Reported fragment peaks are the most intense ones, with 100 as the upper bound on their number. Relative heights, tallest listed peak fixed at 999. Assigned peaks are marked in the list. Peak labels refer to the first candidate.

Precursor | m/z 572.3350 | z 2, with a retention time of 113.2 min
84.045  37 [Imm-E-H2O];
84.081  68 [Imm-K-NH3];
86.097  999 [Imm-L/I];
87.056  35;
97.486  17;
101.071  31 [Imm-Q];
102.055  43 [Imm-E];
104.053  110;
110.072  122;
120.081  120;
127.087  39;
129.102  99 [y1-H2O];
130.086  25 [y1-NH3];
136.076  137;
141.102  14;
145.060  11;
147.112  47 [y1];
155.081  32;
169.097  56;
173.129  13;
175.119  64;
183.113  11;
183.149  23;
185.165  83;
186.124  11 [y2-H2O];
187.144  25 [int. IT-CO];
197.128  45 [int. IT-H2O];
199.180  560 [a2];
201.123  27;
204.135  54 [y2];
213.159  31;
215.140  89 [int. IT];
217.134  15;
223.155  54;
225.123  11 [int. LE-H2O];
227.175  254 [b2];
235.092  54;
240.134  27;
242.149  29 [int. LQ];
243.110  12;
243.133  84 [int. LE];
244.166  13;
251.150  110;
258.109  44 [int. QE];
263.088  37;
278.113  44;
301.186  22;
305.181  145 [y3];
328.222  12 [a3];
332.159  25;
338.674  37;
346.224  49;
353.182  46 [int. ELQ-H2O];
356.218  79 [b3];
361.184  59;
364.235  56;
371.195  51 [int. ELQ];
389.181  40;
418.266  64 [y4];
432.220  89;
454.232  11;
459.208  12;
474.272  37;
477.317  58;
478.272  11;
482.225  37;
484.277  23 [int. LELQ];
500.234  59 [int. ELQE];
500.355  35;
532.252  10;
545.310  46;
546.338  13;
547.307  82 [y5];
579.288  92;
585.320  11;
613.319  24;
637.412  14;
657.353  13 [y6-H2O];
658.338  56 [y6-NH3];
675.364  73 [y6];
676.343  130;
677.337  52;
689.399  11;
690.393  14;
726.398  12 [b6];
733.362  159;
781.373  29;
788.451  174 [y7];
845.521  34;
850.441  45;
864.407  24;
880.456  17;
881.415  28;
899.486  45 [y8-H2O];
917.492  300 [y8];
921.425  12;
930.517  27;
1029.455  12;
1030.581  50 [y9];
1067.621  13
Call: LLELQEITGK
Estimated confidence: 0.99
Chemical formula: C51H90N12O17; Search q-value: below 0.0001; Protein: Chromatin structure-remodeling complex protein RSC3 (RSC3, Q06639); Position in protein: 189-198

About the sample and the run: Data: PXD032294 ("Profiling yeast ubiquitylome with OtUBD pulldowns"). The sample was obtained from Saccharomyces cerevisiae. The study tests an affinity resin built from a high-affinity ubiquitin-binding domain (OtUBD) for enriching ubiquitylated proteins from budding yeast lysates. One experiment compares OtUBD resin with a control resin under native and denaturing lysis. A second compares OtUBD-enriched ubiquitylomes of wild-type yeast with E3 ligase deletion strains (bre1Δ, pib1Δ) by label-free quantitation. Recorded for this sample: material: whole cell lysate, affinity pulldown eluate; medium: YPD; time: mid-exponential phase. Peptides were produced with trypsin as the protease. The instrument was Q Exactive.